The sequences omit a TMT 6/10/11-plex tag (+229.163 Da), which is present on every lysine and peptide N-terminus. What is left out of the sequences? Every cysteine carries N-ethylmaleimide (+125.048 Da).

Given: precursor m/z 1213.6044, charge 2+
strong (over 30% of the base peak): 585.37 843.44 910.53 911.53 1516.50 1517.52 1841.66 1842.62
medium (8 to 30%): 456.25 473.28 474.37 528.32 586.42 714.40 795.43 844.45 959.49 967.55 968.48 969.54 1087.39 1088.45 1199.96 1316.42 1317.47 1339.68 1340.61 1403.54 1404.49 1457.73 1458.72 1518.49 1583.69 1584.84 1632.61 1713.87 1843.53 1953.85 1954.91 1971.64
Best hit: LLEPLDLSGGDEDEGEAAGGPR 90%
Formula: C99[13C]4H165N26[15N]O40 | Observed mass: 2425.194 Da | Stretches of unproven order: L1-L2, P4-L5, G9-D11, E12-D13, G15-E16, A17-R22
Peak annotations:
b(6) 910.53
y(16) 1516.50
b(6) M+1 911.53
b(3) 585.37
y(9) 843.44
y(19) 1841.66
b(11) 1339.68
y(11) 1087.39
b(11) M+1 1340.61
y(11) M+1 1088.45
b(3) M+1 586.42
y(9) M+1 844.45
y(15) 1403.54
y(20)-NH3 1953.85
y(15) M+1 1404.49
y(20)-NH3 M+1 1954.91
b(13) 1583.69
b(2) 456.25
y(6) 528.32
b(5) 795.43
y(8) 714.40
y(14) 1316.42

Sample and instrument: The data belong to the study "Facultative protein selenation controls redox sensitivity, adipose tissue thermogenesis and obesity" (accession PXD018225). The specimen is from Mus musculus. The digest was prepared with trypsin. Fragmentation: CID; instrument: LTQ Orbitrap Velos. The fragment scans are low resolution (about ±0.5 m/z).